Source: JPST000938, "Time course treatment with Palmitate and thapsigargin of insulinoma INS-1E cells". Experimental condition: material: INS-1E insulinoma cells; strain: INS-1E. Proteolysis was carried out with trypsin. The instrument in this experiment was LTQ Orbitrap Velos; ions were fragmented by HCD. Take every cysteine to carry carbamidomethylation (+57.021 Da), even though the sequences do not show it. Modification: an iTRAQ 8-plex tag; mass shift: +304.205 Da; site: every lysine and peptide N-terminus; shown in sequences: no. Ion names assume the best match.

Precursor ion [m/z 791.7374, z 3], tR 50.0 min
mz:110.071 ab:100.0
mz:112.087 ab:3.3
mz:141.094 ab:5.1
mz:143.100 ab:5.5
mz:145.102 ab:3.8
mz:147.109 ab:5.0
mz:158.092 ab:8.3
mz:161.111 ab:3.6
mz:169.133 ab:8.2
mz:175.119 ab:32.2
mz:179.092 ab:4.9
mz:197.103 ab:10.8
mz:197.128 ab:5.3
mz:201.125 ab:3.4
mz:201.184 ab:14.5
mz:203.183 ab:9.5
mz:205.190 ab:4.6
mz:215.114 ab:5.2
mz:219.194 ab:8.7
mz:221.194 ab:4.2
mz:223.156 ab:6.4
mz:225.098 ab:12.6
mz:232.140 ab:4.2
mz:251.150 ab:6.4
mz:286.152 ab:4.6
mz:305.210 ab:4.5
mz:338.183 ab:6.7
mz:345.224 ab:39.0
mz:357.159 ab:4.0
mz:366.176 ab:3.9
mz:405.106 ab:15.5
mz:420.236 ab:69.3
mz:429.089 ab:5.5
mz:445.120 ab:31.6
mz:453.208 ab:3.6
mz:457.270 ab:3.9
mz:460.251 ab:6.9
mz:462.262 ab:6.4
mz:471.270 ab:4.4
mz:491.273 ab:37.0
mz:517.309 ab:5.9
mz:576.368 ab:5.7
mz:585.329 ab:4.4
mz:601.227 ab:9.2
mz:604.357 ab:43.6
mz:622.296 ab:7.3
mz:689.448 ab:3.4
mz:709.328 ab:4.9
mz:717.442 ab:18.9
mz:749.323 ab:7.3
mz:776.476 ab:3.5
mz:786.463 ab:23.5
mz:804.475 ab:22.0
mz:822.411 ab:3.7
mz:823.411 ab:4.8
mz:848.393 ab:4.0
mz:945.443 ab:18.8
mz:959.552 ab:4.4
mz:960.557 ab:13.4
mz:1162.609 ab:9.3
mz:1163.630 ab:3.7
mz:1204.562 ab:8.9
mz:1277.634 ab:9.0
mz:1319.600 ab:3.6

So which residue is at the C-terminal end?
Arginine, written R.

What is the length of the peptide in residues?
19 residues.

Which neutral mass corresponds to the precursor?
Result 2372.190 Da; calc: (m/z − 1.00728) × 3.

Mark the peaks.
y1 = 175.119, y2 = 232.140, y3 = 345.224, y4 = 460.251, y6 = 749.323, y7 = 848.393, y8 = 945.443, y11 = 1204.562, y12 = 1319.600, b1 = 420.236, b2 = 491.273, b3 = 604.357, b4 = 717.442, b5 = 804.475, b6^2+ = 471.270, b8^2+ = 585.329, y1-NH3 = 158.092, y2-NH3 = 215.114, b5-H2O = 786.463, b6-H2O^2+ = 462.262, a3 = 576.368, a4 = 689.448, a5 = 776.476, internal PV-CO = 169.133, internal SH-CO = 197.103, internal PV = 197.128, internal IS = 201.125, internal HL-CO = 223.156, internal SH = 225.098, internal HL = 251.150, internal ISH = 338.183, internal PVC = 357.159, internal HLD = 366.176, internal CED = 405.106, internal SHLD = 453.208, internal PVCED = 601.227, Imm-H = 110.071, Imm-R-NH3 = 112.087, intact tag = 305.210

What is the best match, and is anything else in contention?
N[Deamidated]ALISHLDGTTPVCEDIGR
Certainty: secure, 99%